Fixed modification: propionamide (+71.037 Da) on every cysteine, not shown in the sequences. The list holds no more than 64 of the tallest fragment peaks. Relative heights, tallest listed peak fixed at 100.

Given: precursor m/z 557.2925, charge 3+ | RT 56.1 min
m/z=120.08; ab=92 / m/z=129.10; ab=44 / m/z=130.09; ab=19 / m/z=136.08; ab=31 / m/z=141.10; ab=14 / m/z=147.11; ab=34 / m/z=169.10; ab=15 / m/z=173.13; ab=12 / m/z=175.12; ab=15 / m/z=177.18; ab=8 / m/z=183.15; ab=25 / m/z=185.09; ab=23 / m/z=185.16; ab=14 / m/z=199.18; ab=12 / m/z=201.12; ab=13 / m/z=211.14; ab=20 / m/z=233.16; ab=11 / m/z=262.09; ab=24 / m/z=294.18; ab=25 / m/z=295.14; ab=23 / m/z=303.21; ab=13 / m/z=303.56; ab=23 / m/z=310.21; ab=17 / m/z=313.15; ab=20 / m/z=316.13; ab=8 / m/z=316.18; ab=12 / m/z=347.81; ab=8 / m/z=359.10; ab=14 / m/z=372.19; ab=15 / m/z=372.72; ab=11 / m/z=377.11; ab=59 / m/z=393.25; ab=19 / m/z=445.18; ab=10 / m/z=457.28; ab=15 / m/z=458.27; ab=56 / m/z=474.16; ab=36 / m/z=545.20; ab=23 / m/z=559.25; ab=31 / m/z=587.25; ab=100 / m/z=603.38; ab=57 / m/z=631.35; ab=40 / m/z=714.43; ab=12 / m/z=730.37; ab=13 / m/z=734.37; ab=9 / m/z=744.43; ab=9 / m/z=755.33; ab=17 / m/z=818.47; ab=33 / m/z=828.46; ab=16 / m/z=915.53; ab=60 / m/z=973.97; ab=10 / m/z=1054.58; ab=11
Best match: M[Oxidation]NDPLPAPSQPIVFK - 0.99
Modified residues: oxidation on M1; Chemical formula: C76H120N18O22S; Calculated mass: 1668.8545 Da; Error: +0.7 ppm; Share of listed intensity explained: 72%; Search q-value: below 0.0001; Measured neutral mass: 1668.856 Da
What each peak is: F immonium = 120.08; y1-H2O = 129.10; y1-NH3 = 130.09; internal-PA-CO = 141.10; y1 = 147.11; internal-PA = 169.10; internal-PL-CO = 183.15; internal-PS = 185.09; internal-PL = 211.14; b2 = 262.09; y2 = 294.18; internal-PSQ-H2O = 295.14; internal-PIV = 310.21; internal-PSQ = 313.15; b3-H2O = 359.10; b3 = 377.11; y3 = 393.25; internal-PIVF = 457.28; y8²⁺ = 458.27; b4 = 474.16; a5 = 559.25; b5 = 587.25; y5 = 603.38; y6-NH3 = 714.43; b7 = 755.33; y7 = 818.47; y8 = 915.53

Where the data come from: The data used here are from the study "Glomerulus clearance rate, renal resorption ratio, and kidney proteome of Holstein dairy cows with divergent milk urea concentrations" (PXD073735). Sample source (organism): Bos taurus. Enzyme used for proteolysis: trypsin. Acquisition was done on Q Exactive HF.